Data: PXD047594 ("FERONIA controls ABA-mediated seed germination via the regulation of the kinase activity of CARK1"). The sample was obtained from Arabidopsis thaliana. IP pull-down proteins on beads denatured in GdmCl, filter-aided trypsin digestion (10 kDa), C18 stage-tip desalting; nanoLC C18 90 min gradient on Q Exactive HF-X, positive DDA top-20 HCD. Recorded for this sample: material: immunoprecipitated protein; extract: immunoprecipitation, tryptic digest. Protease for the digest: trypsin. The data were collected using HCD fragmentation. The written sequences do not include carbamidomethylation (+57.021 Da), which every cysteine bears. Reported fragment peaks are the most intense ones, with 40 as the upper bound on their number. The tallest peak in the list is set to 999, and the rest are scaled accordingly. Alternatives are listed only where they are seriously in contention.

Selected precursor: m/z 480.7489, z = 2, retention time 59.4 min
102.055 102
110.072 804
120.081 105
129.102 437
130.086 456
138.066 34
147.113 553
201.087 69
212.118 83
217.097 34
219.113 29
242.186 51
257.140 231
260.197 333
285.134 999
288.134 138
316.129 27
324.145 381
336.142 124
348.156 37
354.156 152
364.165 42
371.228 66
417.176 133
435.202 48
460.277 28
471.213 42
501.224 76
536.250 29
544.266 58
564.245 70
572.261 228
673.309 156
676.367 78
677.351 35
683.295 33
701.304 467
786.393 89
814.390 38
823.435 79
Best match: HFS[Dehydrated]FAEIK
Estimated confidence: high
Calculated monoisotopic mass: 959.4865 Da
Error: -3.4 ppm
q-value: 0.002
Observed mass: 959.483 Da
Ion assignments:
m/z 147.113: y1
m/z 260.197: y2
m/z 460.277: y4
m/z 676.367: y6
m/z 823.435: y7
m/z 285.134: b2
m/z 354.156: b3
m/z 501.224: b4
m/z 572.261: b5
m/z 701.304: b6
m/z 814.390: b7
m/z 129.102: y1-H2O
m/z 130.086: y1-NH3
m/z 242.186: y2-H2O
m/z 371.228: y3-H2O
m/z 336.142: b3-H2O
m/z 683.295: b6-H2O
m/z 257.140: a2
m/z 544.266: a5
m/z 673.309: a6
m/z 786.393: a7
m/z 201.087: internal AE
m/z 217.097: internal FS[Dehydrated]
m/z 219.113: internal FA
m/z 288.134: internal S[Dehydrated]FA
m/z 348.156: internal FAE
m/z 364.165: internal FS[Dehydrated]F
m/z 417.176: internal S[Dehydrated]FAE
m/z 435.202: internal FS[Dehydrated]FA
m/z 102.055: Imm-E
m/z 110.072: Imm-H
m/z 120.081: Imm-F